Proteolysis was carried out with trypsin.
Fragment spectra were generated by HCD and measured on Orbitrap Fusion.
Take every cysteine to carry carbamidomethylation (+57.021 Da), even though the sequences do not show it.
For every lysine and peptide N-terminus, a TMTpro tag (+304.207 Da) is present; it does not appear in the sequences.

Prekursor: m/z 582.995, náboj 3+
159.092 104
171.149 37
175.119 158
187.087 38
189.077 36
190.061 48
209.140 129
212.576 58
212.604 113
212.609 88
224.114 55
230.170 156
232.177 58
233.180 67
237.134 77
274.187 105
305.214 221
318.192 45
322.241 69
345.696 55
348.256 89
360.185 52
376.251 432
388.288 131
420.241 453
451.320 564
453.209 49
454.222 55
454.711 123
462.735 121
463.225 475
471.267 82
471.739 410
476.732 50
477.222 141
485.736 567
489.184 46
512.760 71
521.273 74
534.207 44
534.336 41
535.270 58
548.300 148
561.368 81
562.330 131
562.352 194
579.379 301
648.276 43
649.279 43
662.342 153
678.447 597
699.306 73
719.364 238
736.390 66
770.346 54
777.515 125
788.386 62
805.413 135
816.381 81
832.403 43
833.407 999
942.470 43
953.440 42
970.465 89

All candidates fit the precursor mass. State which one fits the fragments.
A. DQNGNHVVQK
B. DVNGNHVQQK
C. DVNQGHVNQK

A, namely DQNGNHVVQK.

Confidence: very strong, 99%
Peak labels:
mz,ion
209.14,internal-HV-28
237.13,internal-HV
305.21,cleaved tag
420.24,b1
451.32,y1
476.73,b6-18^2+
477.22,b6-17^2+
485.74,b6^2+
535.27,b7^2+
548.30,b2
561.37,y2-18
562.35,y2-17
579.38,y2
662.34,b3
678.45,y3
719.36,b4
777.52,y4
805.41,a5
816.38,b5-17
833.41,b5
942.47,a6
953.44,b6-17
970.47,b6